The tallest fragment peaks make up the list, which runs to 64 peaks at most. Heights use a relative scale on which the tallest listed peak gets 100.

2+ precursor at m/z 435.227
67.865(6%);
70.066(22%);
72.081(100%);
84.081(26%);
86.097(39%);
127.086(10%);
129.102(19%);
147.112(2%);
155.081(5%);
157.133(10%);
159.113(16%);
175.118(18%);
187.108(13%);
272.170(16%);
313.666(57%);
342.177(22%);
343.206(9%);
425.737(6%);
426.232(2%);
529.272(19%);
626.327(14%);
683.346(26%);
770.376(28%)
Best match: VSGPGEAPR (99%)
Mods: none | Backbone bonds with an ion: 7 of 8 | Protein match: Imidazole glycerol phosphate synthase subunit HisF (hisF, Q88R41) | Taxon: Pseudomonas putida | Neutral mass: 868.439 Da | Order not fixed by the main ion series: G5-E6
Marked peaks:
- 175.118: y1
- 272.170: y2
- 343.206: y3
- 529.272: y5
- 626.327: y6
- 313.666: y6^2
- 683.346: y7
- 342.177: y7^2
- 770.376: y8
- 187.108: b2
- 159.113: a2
- 127.086: internal GP-28
- 155.081: internal GP
- 70.066: immonium P
- 72.081: immonium V

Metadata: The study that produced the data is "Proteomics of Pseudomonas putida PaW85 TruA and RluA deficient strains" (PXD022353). The material is from Pseudomonas putida KT2440. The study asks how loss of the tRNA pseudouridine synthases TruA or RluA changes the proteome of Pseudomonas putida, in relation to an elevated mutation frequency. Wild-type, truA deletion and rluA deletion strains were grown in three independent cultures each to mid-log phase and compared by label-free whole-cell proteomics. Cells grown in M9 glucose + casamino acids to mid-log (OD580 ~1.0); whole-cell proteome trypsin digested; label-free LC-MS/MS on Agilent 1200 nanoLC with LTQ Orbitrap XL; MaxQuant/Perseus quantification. Conditions of this sample: strain: PaW85 (KT2440 isogenic); material: whole cells; genotype: rluA deletion; medium: M9 glucose + casamino acids; time: mid-log phase. The proteins had been digested by trypsin. Which instrument? LTQ Orbitrap XL.